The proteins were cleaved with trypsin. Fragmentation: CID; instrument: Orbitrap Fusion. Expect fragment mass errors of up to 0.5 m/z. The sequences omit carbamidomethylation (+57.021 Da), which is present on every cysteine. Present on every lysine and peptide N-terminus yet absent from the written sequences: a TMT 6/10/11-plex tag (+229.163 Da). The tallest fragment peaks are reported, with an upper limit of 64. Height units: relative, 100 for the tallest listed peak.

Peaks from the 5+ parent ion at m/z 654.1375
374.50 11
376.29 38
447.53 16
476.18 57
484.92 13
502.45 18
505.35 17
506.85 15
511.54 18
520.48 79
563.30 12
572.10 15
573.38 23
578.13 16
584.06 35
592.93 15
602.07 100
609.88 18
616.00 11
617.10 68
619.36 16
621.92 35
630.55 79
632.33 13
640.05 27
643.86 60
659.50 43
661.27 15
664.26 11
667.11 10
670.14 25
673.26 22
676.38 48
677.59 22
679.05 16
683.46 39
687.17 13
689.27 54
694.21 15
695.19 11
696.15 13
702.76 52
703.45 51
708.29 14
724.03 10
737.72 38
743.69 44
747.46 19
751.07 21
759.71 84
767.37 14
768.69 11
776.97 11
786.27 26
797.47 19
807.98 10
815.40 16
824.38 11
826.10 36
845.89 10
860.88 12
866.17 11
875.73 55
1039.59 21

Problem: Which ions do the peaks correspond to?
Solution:
mz,ion
376.29,y1+
476.18,b2+
505.35,y2+
563.30,b3+
617.10,y10++
619.36,y3+
632.33,b4-H2O+
676.38,y4+
747.46,y5+
797.47,b15++
824.38,b6+
826.10,b16++
866.17,y16++
875.73,b17++
1039.59,b9+

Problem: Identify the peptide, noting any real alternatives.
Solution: FVSSSSSGAYGGGYGGVLTASDGLLAGNEK
Est. probability: 99%

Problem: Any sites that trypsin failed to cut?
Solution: There are none.